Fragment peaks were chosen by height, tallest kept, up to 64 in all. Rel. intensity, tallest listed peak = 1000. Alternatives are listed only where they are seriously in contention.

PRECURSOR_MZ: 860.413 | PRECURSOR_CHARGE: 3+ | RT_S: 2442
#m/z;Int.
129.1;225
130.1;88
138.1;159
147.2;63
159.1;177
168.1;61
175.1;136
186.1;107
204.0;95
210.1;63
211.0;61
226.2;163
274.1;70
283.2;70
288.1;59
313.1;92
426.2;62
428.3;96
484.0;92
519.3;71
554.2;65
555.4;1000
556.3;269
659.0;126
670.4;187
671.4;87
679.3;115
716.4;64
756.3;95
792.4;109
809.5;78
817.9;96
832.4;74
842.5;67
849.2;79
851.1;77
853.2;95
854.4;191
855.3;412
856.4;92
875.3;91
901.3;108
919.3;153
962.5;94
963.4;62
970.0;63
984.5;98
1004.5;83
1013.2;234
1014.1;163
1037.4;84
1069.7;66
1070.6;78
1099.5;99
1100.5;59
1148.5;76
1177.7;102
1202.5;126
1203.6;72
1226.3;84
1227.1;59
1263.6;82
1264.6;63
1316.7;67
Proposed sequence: KPSQLSSFSWDNCDEGKDPAVIR - very high, 99%
Formula: C111H171N31O38S | Calculated mass: 2578.2122 Da | Matched intensity: 63% | Backbone bonds with an ion: 17 of 22 | Precursor neutral mass: 2578.217 Da
Ion assignments: 159.1: immonium W, 175.1: y1, 226.2: b2, 288.1: y2, 313.1: b3, 428.3: y8++, 554.2: b5, 555.4: y5, 556.3: y5 iso1, 659.0: y12++, 670.4: y6, 671.4: y6 iso1, 716.4: y13++, 756.3: y20+++, 809.5: y14++, 817.9: y22+++, 853.2: y15++, 855.3: y8, 856.4: y8 iso1, 875.3: b8, 962.5: b9, 963.4: b9 iso1, 970.0: y17++, 984.5: y9, 1013.2: b18++ or y18++, 1099.5: y10, 1100.5: y10 iso1, 1148.5: b10, 1177.7: y21++, 1202.5: y11, 1203.6: y11 iso1, 1226.3: y22++, 1263.6: b11, 1264.6: b11 iso1, 1316.7: y12

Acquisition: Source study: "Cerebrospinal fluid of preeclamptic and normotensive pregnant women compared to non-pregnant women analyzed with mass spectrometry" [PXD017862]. Sample: Homo sapiens. The study asks whether pregnancy-related proteins in cerebrospinal fluid are associated with preeclampsia. CSF collected at spinal anesthesia from preeclamptic women, normotensive pregnant women and non-pregnant women was compared by label-free proteomics. The sample: material: cerebrospinal fluid; clinical group: non-pregnant. Proteolysis was carried out with trypsin. The fragmentation method was HCD, and the measurements were made on Orbitrap Fusion Lumos. Fragment m/z values are accurate only to about 0.5.